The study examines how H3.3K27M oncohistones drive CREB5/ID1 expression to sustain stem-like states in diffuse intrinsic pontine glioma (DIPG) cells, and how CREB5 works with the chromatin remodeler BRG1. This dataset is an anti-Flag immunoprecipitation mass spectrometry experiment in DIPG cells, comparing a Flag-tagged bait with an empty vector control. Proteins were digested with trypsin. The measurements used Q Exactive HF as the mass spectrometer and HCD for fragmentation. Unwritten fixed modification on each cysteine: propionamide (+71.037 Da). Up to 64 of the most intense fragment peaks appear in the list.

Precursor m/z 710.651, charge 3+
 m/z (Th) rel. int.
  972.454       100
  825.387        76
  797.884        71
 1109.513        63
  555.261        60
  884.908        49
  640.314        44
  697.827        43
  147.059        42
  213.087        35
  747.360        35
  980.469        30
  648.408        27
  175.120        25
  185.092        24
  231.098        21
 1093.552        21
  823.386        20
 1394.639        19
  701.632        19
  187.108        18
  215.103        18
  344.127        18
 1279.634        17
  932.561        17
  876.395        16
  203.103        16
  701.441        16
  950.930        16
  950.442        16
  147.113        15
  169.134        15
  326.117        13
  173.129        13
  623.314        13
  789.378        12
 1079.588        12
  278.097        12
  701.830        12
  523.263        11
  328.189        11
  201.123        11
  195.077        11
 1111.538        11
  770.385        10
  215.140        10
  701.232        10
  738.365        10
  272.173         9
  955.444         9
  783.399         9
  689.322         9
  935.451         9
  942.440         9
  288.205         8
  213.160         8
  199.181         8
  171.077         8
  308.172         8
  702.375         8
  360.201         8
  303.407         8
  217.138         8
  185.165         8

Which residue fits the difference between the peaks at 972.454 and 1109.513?
Here the gap is 137.059, a match for histidine (H) with its residue mass of 137.059.

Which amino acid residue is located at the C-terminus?
Arginine, symbol R.

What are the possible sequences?
ETMCTVDGLHFNSTYNAR
Certainty: high, 99%
Runners-up: none

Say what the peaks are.
173.129 is internal TV-CO, 175.120 is y1, 187.108 is internal VD-CO, 201.123 is internal TV, 203.103 is a2, 213.087 is b2-H2O, 215.103 is internal VD, 231.098 is b2, 308.172 is internal GLH, 344.127 is b3-H2O, 360.201 is y3, 523.263 is y4, 555.261 is y9 2+, 640.314 is y11 2+, 697.827 is y12 2+, 747.360 is y13 2+, 789.378 is y14-NH3 2+, 797.884 is y14 2+, 825.387 is y7, 876.395 is y15-NH3 2+, 884.908 is y15 2+, 972.454 is y8, 1109.513 is y9, 1394.639 is y12

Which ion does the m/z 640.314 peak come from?
mz=640.314; ion=y11 2+; description=the last 11 residues (GLHFNSTYNAR), charge 2+

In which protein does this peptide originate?
E3 ubiquitin-protein ligase TRIM9 (TRIM9, Q9C026), residues 495 to 512.

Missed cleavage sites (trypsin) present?
Zero.